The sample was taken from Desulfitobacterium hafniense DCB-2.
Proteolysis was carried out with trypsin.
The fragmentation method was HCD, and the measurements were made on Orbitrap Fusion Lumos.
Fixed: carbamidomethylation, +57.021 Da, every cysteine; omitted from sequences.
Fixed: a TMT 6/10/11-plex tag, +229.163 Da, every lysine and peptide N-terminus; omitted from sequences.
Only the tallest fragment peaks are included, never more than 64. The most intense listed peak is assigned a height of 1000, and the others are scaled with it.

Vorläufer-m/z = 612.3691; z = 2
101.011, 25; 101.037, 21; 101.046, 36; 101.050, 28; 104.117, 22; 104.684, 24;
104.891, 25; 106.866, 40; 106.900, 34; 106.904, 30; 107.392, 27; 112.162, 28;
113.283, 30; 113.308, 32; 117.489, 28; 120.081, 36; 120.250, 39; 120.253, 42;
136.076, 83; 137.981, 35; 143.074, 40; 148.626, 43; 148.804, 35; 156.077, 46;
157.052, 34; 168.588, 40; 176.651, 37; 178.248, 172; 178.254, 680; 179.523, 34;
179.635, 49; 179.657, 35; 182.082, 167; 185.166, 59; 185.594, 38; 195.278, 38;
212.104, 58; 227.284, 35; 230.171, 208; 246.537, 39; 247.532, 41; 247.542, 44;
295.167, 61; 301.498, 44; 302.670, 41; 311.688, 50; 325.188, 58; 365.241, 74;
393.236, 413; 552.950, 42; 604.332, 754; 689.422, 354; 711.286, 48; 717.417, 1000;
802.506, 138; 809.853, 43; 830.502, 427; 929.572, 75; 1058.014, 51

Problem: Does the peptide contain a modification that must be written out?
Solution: No.

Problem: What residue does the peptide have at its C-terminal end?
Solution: Tyrosine (Y).

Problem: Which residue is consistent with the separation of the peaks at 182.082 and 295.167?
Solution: The interval measures 113.085 and matches leucine or isoleucine (L/I), residue mass 113.084.

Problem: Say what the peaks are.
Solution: 182.082: y1 +Y | 295.167: y2 +L | 393.236: b1 +Y | 604.332: b3 +PN | 717.417: b4 +L | 830.502: b5 +L | 929.572: b6 +V | 365.241: a1 | 689.422: a4 | 802.506: a5 | 212.104: internal PN | 325.188: internal PNL | 136.076: imm Y | 230.171: tag ion

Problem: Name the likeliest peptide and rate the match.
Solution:
1. YPNLLVLY - 0.98

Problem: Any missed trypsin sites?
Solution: No, none.

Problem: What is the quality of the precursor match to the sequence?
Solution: The calculated value is m/z 612.3655, and the resulting error is +5.9 ppm.

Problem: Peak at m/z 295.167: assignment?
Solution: That peak, m/z 295.167, is y2: the last 2 residues (LY), charge 1+.